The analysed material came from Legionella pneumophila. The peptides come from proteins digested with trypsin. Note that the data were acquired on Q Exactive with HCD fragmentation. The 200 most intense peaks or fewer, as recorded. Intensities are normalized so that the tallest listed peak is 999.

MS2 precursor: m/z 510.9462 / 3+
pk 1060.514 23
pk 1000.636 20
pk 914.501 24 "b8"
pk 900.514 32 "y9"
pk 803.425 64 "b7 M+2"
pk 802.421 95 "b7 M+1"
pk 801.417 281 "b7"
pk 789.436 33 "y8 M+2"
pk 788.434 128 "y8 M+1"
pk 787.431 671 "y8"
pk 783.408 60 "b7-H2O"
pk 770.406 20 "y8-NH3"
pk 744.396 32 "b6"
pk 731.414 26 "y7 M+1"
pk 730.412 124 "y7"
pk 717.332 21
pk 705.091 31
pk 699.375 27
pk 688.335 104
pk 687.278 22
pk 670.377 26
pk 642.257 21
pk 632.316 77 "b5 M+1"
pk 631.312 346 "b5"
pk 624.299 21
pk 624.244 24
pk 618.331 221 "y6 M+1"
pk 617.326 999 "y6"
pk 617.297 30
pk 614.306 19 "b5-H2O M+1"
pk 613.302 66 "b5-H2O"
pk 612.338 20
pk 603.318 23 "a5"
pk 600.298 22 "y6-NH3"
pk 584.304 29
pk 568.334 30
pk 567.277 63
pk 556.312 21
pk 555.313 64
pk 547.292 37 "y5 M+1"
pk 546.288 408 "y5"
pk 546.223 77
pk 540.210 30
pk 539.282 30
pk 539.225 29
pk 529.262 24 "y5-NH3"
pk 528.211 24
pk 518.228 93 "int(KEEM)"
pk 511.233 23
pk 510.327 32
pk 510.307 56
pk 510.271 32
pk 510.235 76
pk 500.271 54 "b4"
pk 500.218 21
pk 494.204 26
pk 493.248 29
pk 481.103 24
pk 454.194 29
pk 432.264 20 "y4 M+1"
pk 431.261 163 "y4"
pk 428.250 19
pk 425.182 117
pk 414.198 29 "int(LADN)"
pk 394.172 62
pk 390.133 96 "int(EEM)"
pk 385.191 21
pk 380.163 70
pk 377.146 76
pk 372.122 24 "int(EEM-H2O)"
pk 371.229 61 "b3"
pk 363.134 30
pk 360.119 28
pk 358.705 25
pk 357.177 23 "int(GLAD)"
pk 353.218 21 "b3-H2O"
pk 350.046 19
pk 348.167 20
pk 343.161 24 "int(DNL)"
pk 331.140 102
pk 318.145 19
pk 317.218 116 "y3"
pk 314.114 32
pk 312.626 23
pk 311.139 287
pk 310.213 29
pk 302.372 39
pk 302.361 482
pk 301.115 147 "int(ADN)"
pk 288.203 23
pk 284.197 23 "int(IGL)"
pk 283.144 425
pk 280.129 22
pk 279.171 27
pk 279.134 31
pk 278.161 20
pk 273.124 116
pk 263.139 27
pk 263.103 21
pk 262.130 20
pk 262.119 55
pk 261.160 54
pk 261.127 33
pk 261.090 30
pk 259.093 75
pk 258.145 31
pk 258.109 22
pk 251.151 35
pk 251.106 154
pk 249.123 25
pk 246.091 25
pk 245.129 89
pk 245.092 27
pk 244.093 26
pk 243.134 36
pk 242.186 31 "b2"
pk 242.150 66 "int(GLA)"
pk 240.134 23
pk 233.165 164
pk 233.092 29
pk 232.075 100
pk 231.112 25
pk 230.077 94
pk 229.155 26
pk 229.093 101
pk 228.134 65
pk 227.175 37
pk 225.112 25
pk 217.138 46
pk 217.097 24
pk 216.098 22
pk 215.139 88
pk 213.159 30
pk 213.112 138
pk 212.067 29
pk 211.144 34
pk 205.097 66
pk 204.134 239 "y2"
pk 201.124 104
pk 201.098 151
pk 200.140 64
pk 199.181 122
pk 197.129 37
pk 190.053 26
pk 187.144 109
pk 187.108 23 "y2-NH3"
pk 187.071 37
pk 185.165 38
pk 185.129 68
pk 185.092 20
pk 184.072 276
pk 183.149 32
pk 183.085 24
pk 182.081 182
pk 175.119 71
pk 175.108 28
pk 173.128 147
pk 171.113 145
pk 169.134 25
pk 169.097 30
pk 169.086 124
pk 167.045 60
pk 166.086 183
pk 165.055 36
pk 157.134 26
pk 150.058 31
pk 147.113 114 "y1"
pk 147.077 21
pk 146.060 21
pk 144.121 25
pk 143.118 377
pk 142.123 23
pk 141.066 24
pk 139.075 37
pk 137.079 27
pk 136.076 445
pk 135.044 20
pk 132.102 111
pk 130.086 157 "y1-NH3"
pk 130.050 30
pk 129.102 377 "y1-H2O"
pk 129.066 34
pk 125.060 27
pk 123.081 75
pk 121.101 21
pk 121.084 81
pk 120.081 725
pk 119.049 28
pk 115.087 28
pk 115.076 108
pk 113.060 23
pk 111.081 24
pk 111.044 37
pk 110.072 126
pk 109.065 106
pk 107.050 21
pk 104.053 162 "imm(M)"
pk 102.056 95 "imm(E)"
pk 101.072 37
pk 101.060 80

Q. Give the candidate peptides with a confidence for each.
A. LKEEMIGLADNLGK (99%)

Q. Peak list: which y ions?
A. y1, y2, y3, y4, y5, y6, y7, y8 and y9.

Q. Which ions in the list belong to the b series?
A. b2, b3, b4, b5, b6, b7 and b8.